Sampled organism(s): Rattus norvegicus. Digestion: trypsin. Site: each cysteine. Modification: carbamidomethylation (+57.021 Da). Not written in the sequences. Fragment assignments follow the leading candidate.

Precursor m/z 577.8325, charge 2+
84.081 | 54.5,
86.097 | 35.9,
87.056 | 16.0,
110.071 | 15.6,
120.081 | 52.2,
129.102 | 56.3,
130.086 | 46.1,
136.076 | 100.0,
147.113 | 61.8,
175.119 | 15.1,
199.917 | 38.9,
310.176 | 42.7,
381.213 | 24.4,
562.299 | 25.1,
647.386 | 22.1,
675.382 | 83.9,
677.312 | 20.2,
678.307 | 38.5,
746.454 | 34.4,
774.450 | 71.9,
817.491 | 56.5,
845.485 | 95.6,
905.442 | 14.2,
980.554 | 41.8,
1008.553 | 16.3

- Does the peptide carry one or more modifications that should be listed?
  None.

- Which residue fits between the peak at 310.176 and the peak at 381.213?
  Measured gap 71.037 versus residue mass 71.037: a match to alanine (A).

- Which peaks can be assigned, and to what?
  y1	147.113
y2	310.176
y3	381.213
b4	562.299
b5	675.382
b6	774.450
b7	845.485
b8	1008.553
y1-18	129.102
y1-17	130.086
a5	647.386
a6	746.454
a7	817.491
a8	980.554
imm K-17	84.081
imm L/I	86.097
imm Y	136.076

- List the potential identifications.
  RELYLVAYK, very high

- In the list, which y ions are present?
  y1, y2 and y3.

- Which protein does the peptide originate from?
  Major urinary protein (P02761), residues 84 to 92; the same sequence is also encoded elsewhere (other genes: 11).